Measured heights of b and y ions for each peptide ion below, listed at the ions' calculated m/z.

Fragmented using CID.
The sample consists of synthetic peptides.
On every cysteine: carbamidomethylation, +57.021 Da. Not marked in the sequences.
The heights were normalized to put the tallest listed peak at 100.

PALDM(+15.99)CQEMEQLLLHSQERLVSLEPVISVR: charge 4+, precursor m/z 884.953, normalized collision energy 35
282.181 2 b3+
335.716 4 y6++
361.219 3 y3+
397.208 11 b4+
400.237 2 y7++
456.779 3 y8++
474.303 5 y4+
499.631 2 y13+++
500.295 4 y9++
542.318 2 y14+++
544.244 8 b5+
549.830 2 y10++
571.328 3 y15+++
573.372 5 y5+
606.372 2 y11++
617.015 15 y16+++
654.709 4 y17+++
670.425 47 y6+
684.422 14 y12++
692.404 8 y18+++
704.274 8 b6+
748.943 13 y13++
772.785 11 y20+++
776.026 13 b19+++
799.467 18 y7+
812.973 17 y14++
813.720 38 b20+++
815.799 18 y21+++
832.333 15 b7+
846.743 25 b21+++
856.489 72 y15++
859.479 16 y22+++
875.754 19 b22+++
902.493 9 y23+++
912.551 7 y8+
913.418 20 b15++
925.018 100 y16++
956.934 64 b16++
961.375 18 b8+
981.560 64 y17++
988.814 7 b25+++
998.523 34 y25+++
999.583 42 y9+
1020.963 10 b17++
1021.836 14 b26+++
1038.102 56 y18++
1047.535 49 y26+++
1059.531 8 b27+++
1085.877 55 y27+++
1088.542 5 b28+++
1092.416 16 b9+
1094.644 24 y19++
1098.652 14 y10+
1121.565 6 b29+++
1123.572 37 y28+++
1147.251 26 y29+++
1158.674 15 y20++
1163.535 7 b19++
1211.736 12 y11+
1220.077 5 b20++
1221.458 17 b10+
1223.195 10 y21++
1269.611 5 b21++
1288.715 4 y22++
1313.127 2 b22++
1349.517 6 b11+
1353.236 6 y23++
1367.837 1 y12+
1369.669 2 b23++
1434.190 4 b24++
1462.601 3 b12+
1575.685 2 b13+
1632.309 1 b28++

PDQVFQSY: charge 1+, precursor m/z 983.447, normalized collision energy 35
341.146 40 b3+
397.172 3 y3+
440.214 49 b4+
544.240 9 y4+
587.282 57 b5+
643.309 4 y5+
715.341 100 b6+
771.367 9 y6+
802.373 71 b7+

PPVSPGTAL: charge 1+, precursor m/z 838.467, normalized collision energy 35
294.181 13 b3+
304.187 2 y3+
361.208 4 y4+
381.213 74 b4+
458.261 100 y5+
478.266 3 b5+
535.287 7 b6+
545.293 55 y6+
636.335 17 b7+
644.361 1 y7+
707.372 43 b8+
741.414 20 y8+

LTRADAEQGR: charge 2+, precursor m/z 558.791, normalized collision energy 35
175.119 35 y1+
215.139 4 b2+
232.140 11 y2+
360.199 100 y3+
371.240 37 b3+
373.675 7 y7++
379.196 4 b7++
442.277 12 b4+
443.225 11 b8++
451.726 25 y8++
471.736 23 b9++
489.242 53 y4+
502.249 16 y9++
628.341 23 b6+
675.306 28 y6+
746.343 61 y7+
757.384 91 b7+
885.442 35 b8+
942.464 81 b9+

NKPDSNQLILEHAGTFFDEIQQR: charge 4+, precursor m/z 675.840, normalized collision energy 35
216.122 1 y3++
243.145 3 b2+
272.664 4 y4++
303.178 15 y2+
328.654 1 b6++
337.185 3 y5++
392.683 8 b7++
394.698 8 y6++
431.236 65 y3+
449.225 7 b8++
468.233 13 y7++
505.767 10 b9++
506.595 2 b14+++
526.583 1 y13+++
540.278 3 b15+++
541.767 5 y8++
542.257 5 b5+
544.320 32 y4+
562.309 5 b10++
589.300 1 b16+++
592.291 1 y9++
601.972 2 y15+++
626.830 4 b11++
638.323 15 b17+++
639.667 4 y16+++
656.300 9 b6+
695.360 4 b12++
720.367 41 y18+++
724.849 2 y12++
730.878 7 b13++
757.374 29 b20+++
759.389 7 b14++
784.358 10 b7+
787.721 2 y20+++
788.390 29 y6+
789.371 16 y13++
800.061 37 b21+++
809.913 36 b15++
820.071 2 y21+++
842.747 23 b22+++
845.913 18 y14++
862.770 1 y22+++
883.447 100 b16++
897.442 4 b8+
902.455 26 y15++
935.458 9 y7+
956.981 37 b17++
958.997 10 y16++
1010.527 1 b9+
1014.495 21 b18++
1023.026 1 y17++
1079.016 78 b19++
1080.048 34 y18++
1135.558 10 b20++

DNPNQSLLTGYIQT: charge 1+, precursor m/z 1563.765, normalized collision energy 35
569.231 8 b5+
682.341 16 y6+
769.348 16 b7+
795.425 32 y7+
882.432 48 b8+
908.509 12 y8+
983.479 60 b9+
995.541 16 y9+
1040.501 20 b10+
1123.599 8 y10+
1203.564 100 b11+
1237.642 4 y11+
1316.648 76 b12+
1334.695 44 y12+
1444.707 20 b13+

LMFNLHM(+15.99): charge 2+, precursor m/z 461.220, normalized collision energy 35
166.053 1 y1+
245.132 27 b2+
303.112 5 y2+
339.157 5 y5++
392.200 4 b3+
404.678 7 y6++
416.196 5 y3+
506.243 2 b4+
530.239 10 y4+
619.327 2 b5+
677.308 100 y5+
756.386 3 b6+
808.348 6 y6+

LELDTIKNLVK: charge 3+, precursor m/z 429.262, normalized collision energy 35
147.113 1 y1+
243.134 9 b2+
357.747 2 y6++
408.271 6 y7++
465.785 3 y8++
473.308 1 y4+
522.327 100 y9++
586.848 26 y10++
601.403 1 y5+